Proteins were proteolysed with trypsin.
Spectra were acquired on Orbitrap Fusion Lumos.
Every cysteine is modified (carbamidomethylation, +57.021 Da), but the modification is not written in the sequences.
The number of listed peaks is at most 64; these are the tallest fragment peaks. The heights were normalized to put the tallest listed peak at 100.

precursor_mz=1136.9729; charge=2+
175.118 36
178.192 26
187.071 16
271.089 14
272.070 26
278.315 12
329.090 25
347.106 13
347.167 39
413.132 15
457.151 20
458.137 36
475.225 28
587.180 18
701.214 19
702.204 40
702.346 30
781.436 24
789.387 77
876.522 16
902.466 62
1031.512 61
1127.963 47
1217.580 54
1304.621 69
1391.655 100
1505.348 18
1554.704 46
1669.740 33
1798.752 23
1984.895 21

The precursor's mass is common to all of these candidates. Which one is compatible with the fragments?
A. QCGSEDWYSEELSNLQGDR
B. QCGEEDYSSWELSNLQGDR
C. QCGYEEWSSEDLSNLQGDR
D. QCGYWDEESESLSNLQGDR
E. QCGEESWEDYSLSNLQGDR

B fits best.

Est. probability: 99%
Identified fragments: 175.118 -> y(1), 347.167 -> y(3), 475.225 -> y(4), 702.346 -> y(6), 789.387 -> y(7), 902.466 -> y(8), 1031.512 -> y(9), 1217.580 -> y(10), 1304.621 -> y(11), 1391.655 -> y(12), 1554.704 -> y(13), 1669.740 -> y(14), 271.089 -> b(2)-H2O, 272.070 -> b(2)-NH3, 329.090 -> b(3)-NH3, 457.151 -> b(4)-H2O, 458.137 -> b(4)-NH3, 587.180 -> b(5)-NH3, 701.214 -> b(6)-H2O, 702.204 -> b(6)-NH3, 1127.963 -> prec-H2O++, 187.071 -> internal GE